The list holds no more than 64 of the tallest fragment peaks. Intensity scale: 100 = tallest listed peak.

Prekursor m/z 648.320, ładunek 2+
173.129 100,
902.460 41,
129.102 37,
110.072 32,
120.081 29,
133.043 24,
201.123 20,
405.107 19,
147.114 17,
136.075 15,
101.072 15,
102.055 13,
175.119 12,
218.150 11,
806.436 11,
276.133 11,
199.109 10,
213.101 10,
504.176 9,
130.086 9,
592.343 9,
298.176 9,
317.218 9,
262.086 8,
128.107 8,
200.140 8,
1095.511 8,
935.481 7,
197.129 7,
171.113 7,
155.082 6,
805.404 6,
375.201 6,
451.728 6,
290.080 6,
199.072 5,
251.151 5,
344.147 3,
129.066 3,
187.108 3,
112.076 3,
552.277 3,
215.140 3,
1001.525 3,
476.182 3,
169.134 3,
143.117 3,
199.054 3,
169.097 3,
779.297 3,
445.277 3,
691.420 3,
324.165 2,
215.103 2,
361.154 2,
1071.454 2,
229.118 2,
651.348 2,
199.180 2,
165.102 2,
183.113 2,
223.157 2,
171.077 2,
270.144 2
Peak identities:
m/z 147.114: y(1) +K
m/z 218.150: y(2) +A
m/z 317.218: y(3) +V
m/z 445.277: y(4) +Q
m/z 592.343: y(5) +F
m/z 691.420: y(6) +V
m/z 806.436: y(7) +D
m/z 935.481: y(8) +E
m/z 1095.511: y(9) +C(+57.02)
m/z 201.123: b(2) +TV
m/z 361.154: b(3) +C(+57.02)
m/z 129.102: y(1)-H2O
m/z 130.086: y(1)-NH3
m/z 200.140: y(2)-H2O
m/z 183.113: b(2)-H2O
m/z 173.129: a(2)
m/z 344.147: internal-EDV
m/z 375.201: internal-VFQ
m/z 405.107: internal-C(+57.02)ED
m/z 504.176: internal-VC(+57.02)ED
m/z 101.072: imm. Q
m/z 102.055: imm. E
m/z 120.081: imm. F
m/z 133.043: imm. C(cam)
Peptide call: TVC(+57.02)EDVFQVAK (99%)
Mods: carbamidomethylation on C3; Monoisotopic mass: 1294.6227 Da; Neutral mass: 1294.625 Da; Order not fixed by the main ion series: T1-V2

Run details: Organism: Homo sapiens. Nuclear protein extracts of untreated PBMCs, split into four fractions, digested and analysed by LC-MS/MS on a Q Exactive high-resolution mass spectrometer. Sample details: material: peripheral blood mononuclear cells; treatment: untreated control; extract: nuclear proteins; method: Q Exactive LC-MS/MS. Digest: trypsin. Peptide fragmentation: HCD.